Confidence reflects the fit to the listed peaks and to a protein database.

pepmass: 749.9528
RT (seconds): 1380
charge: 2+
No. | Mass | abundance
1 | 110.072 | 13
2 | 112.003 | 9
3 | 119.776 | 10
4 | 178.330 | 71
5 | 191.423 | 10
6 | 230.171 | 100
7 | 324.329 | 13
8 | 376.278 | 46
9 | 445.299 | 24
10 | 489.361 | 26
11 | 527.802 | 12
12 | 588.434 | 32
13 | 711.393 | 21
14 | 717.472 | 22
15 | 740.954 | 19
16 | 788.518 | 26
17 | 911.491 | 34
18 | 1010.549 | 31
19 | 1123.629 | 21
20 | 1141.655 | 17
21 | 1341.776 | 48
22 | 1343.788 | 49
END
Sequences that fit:
  [+229.1629]-KSHEAEVLK[+229.1629] 55%
  K[+229.1629]SHEAEVLK[+229.1629] 40%
Same sequence; the site is what is uncertain.
From protein: Stathmin (STMN1, P16949) | Location: 62-70 | Precursor neutral mass: 1497.891 Da
Peak assignments (best match):
230.171,tag ion
376.278,y1+
911.491,b6+
588.434,y3+
1010.549,b7+
489.361,y2+
788.518,y5+
445.299,b2+
717.472,y4+
1123.629,b8+
711.393,b4+
740.954,precursor-H2O++
1141.655,y8+
110.072,Imm-H
527.802,y7++

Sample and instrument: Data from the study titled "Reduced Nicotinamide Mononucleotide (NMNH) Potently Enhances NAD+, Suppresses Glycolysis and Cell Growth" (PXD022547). Sample from Homo sapiens. The sample: material: cultured cells. Digestion of the proteins employed trypsin. The mass spectrometer used was Orbitrap Fusion Lumos, with HCD as the fragmentation method.